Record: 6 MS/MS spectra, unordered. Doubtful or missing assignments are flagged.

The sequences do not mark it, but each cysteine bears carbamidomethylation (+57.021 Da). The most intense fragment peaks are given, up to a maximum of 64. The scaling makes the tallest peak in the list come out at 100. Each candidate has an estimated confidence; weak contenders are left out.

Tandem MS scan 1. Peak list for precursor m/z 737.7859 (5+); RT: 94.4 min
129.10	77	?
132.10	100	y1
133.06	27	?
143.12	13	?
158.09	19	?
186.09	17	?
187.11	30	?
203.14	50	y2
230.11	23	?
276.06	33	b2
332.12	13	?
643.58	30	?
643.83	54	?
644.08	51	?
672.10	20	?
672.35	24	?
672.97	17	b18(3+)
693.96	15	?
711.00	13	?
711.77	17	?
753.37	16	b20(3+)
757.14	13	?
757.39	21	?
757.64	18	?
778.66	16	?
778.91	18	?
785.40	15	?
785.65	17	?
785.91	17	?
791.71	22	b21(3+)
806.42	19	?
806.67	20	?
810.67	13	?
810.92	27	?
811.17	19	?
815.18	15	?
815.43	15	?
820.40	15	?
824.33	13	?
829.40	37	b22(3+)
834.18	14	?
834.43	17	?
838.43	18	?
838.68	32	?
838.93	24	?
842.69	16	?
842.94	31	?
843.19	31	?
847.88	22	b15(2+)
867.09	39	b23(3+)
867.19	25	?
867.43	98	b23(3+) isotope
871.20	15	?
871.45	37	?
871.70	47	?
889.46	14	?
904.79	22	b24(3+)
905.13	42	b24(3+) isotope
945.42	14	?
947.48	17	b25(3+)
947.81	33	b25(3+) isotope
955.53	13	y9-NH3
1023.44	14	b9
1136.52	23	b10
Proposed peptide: DCFCKIAAGIKNNSN(deam)GHQLKDLILQKGITQNAL via the M+1 peak
Confidence: weak, 60%
Runners-up: DCFCKIAAGIKN(deam)NSNGHQLKDLILQKGITQNAL via the M+1 peak, very weak, 10%; DCFCKIAAGIKNN(deam)SNGHQLKDLILQKGITQNAL via the M+1 peak, very weak, 10%; DCFCKIAAGIKNNSNGHQLKDLILQKGITQN(deam)AL via the M+1 peak, very weak, 5%

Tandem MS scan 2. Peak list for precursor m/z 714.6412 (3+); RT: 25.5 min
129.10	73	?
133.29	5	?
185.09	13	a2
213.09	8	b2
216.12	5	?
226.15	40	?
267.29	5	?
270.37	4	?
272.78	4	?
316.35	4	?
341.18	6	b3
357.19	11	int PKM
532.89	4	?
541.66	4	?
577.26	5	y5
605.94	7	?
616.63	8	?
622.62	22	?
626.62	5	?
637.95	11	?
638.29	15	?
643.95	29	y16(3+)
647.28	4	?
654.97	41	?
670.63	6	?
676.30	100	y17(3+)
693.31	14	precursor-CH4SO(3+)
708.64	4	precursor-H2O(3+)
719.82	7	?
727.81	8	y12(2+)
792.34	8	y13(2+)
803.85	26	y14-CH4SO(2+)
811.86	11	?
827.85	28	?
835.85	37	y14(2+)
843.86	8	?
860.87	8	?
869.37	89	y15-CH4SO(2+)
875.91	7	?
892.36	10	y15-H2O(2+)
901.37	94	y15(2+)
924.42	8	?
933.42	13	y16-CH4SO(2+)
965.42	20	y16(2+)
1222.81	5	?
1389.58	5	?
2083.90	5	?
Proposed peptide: DPKMSETERQSM(ox)ESERAD
Confidence: strong, 85%
Runners-up: none
PTMs: oxidation on M12 | Molecular formula: C82H136N26O37S2 | Explained intensity: 58% | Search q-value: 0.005

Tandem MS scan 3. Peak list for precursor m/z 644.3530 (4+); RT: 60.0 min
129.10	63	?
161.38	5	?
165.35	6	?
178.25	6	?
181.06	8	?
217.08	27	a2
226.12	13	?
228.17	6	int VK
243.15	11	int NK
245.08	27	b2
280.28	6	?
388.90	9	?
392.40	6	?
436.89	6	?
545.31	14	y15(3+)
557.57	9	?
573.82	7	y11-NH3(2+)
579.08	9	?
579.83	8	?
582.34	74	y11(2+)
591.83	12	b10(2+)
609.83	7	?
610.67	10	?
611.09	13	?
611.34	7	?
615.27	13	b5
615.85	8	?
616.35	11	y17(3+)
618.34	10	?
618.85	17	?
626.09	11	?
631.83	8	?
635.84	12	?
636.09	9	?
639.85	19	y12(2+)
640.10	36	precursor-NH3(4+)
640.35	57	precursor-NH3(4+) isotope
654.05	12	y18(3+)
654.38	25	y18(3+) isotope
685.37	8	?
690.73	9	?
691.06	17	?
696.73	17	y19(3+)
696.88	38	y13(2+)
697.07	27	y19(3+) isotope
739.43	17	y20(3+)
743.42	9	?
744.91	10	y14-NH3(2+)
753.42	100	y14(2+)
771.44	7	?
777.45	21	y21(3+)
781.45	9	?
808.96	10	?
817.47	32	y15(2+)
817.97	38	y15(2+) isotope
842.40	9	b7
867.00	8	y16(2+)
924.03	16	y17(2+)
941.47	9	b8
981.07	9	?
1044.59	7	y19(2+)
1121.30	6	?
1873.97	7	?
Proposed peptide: DENKQLNVKLNN(deam)GRVANLRIAHG
Confidence: very strong, 98%
Runners-up: none
PTMs: deamidation on N12 | Molecular formula: C108H184N38O35 | Explained intensity: 66% | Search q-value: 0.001

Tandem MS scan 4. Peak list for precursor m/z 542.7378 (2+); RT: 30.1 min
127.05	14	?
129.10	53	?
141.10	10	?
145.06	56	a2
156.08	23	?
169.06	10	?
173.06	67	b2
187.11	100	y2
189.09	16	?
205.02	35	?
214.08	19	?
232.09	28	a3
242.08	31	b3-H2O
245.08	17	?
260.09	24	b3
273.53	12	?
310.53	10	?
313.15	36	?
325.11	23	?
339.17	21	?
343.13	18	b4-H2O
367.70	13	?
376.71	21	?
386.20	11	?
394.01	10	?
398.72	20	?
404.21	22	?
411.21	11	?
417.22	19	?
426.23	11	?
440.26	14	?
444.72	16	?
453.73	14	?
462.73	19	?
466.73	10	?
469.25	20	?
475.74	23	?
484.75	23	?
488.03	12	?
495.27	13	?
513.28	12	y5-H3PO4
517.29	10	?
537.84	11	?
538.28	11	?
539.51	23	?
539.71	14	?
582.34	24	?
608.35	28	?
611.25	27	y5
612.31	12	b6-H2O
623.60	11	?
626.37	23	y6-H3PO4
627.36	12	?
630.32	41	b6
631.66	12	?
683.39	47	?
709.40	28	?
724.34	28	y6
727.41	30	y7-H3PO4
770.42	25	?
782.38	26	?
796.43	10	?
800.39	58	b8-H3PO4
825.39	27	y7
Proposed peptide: DGSTLRTS(ph)PA
Confidence: very strong, 98%
Runners-up: none
PTMs: phosphorylation on S8 | Molecular formula: C40H70N13O20P | Explained intensity: 39% | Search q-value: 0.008 | Species: Trichoplusia ni

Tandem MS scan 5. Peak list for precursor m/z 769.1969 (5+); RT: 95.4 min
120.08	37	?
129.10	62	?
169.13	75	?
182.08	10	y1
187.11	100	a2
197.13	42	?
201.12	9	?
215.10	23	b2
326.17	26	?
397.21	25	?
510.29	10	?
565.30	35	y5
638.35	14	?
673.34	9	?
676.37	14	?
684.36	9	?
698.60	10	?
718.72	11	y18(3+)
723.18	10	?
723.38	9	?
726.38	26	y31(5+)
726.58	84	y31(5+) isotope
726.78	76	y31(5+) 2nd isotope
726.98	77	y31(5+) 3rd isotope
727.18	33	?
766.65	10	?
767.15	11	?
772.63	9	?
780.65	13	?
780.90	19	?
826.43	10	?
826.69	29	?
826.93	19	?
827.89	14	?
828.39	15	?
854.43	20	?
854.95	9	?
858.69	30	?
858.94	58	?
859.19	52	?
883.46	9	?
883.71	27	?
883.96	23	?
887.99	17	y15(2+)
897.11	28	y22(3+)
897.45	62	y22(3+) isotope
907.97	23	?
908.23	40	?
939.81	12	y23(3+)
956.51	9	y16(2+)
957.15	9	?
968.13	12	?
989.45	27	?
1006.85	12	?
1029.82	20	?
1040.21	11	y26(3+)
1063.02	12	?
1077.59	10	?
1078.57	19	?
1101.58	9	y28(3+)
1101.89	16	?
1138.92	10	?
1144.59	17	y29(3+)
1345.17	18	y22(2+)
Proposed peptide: DVPVEALTTVKPYCN(deam)EIHAQAQLWLKRDPKASY
Confidence: moderate, 80%
Runners-up: none

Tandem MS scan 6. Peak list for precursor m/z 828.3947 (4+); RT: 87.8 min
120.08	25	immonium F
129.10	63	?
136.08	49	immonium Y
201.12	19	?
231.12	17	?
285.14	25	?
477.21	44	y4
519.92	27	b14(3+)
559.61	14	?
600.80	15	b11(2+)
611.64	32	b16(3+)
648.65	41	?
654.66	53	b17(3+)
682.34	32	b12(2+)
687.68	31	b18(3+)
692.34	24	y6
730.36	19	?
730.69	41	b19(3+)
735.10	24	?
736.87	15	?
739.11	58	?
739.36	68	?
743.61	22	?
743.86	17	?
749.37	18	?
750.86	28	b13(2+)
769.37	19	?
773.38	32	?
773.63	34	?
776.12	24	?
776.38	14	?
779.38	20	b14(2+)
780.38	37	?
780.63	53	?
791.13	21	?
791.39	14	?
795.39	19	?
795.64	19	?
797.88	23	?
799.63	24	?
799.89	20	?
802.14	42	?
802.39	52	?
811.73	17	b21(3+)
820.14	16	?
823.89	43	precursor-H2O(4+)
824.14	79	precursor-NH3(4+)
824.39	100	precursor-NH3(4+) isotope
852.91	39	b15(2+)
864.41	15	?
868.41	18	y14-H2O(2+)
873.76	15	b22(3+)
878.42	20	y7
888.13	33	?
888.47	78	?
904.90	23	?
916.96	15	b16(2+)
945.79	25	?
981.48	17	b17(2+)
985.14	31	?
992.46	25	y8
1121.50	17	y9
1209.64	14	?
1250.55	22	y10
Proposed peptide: DSN(deam)SRRATTPLYHGFKEVEENWSKHFSS
Confidence: moderate, 75%
Runners-up: none

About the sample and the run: Proteolysis was carried out with Asp-N. Data were collected with HCD fragmentation on Orbitrap Exploris 480.